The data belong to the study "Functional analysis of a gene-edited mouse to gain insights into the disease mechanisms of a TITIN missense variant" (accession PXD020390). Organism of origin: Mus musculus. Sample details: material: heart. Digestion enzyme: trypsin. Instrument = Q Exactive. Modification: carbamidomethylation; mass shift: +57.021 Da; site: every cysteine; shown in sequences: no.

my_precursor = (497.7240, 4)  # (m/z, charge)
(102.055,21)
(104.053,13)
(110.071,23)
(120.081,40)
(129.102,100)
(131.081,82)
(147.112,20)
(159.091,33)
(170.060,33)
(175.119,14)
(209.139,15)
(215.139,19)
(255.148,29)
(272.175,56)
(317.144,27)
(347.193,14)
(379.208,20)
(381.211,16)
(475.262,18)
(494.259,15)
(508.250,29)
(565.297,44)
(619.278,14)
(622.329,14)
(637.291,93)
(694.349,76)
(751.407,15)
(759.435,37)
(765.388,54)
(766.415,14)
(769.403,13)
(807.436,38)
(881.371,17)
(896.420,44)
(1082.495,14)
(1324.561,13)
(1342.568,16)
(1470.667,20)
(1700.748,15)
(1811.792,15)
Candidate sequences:
- SAETEKEMAN(deam)MKEEFGR, probable, 95%
Modifications: deamidation on N10 | Theoretical neutral mass: 1986.8663 Da | Precursor mass error: +0.3 ppm | Intensity explained: 43% | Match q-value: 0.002 | Protein match: Myosin-6 (Myh6, Q02566) | Location: 844-860 | Measured neutral mass: 1986.867 Da | Order not shown by the fragments: S1-E3, T4-E5, E7-M8, A9-N10, F15-G16
Ion assignments:
(102.055,21) imm E
(104.053,13) imm M
(110.071,23) n/a
(120.081,40) imm F
(129.102,100) n/a
(131.081,82) a(2)
(147.112,20) n/a
(159.091,33) n/a
(170.060,33) n/a
(175.119,14) y(1)
(209.139,15) n/a
(215.139,19) n/a
(255.148,29) n/a
(272.175,56) n/a
(317.144,27) n/a
(347.193,14) n/a
(379.208,20) y(3)
(381.211,16) n/a
(475.262,18) n/a
(494.259,15) n/a
(508.250,29) y(4)
(565.297,44) n/a
(619.278,14) y(5)-18
(622.329,14) n/a
(637.291,93) y(5)
(694.349,76) n/a
(751.407,15) n/a
(759.435,37) n/a
(765.388,54) y(6)
(766.415,14) n/a
(769.403,13) n/a
(807.436,38) n/a
(881.371,17) n/a
(896.420,44) y(7)
(1082.495,14) y(9)
(1324.561,13) y(11)-18
(1342.568,16) y(11)
(1470.667,20) y(12)
(1700.748,15) y(14)
(1811.792,15) y(15)-18